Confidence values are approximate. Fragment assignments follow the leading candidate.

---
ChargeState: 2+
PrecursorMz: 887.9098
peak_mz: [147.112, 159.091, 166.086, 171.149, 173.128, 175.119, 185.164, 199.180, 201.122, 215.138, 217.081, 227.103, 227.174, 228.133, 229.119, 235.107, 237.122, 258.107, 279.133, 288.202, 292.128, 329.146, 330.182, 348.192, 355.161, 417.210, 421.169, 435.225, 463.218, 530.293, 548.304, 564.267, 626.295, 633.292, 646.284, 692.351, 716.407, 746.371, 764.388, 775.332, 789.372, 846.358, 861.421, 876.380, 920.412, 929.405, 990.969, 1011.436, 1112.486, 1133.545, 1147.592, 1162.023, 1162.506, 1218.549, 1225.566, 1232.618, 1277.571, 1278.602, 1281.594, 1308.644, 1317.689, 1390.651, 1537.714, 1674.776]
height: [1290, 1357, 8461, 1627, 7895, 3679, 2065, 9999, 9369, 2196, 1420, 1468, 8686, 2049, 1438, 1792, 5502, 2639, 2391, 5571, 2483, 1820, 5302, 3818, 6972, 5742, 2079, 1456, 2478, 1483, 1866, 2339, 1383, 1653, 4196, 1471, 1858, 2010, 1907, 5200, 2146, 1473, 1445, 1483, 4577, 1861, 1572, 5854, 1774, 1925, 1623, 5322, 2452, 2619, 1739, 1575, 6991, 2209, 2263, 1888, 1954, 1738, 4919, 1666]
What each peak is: 166.086 y1, 173.128 a2, 201.122 b2, 237.122 y2, 329.146 int QEA, 330.182 b3-H2O, 348.192 b3, 355.161 int PEQ, 417.210 b4-H2O, 421.169 int EQY, 435.225 b4, 463.218 int FSLD, 530.293 b5-H2O, 548.304 b5, 646.284 int PEQYQ, 746.371 b7-H2O, 1011.436 y8, 1112.486 y9, 1281.594 b11
Rank 1: SIFSLDTPEQYQEAF (confidence 0.99)
Modifications: none; Elemental formula: C81H115N17O28; Intensity explained: 40%; Backbone bonds with an ion: 9 of 14; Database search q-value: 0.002; Source protein: Gem-associated protein 5 (GEMIN5, Q8TEQ6); Protein's organism: Homo sapiens; Residues the ladder does not order: S1-I2, P8-Y11, Q12-E13

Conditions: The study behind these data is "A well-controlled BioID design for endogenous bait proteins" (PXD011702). Organism(s): Homo sapiens. Experimental condition: strain: HCT116; material: cells; treatment: doxorubicin and biotin; dose: doxorubicin 1 µM; biotin 50 µM; time: 24 h; medium: McCoy's 5A with dialyzed FBS; extract: streptavidin enrichment of biotinylated proteins. enzyme=trypsin. The mass spectrometer was Q Exactive. Fragment peaks have been charge-reduced to 1+ wherever their charge could be determined.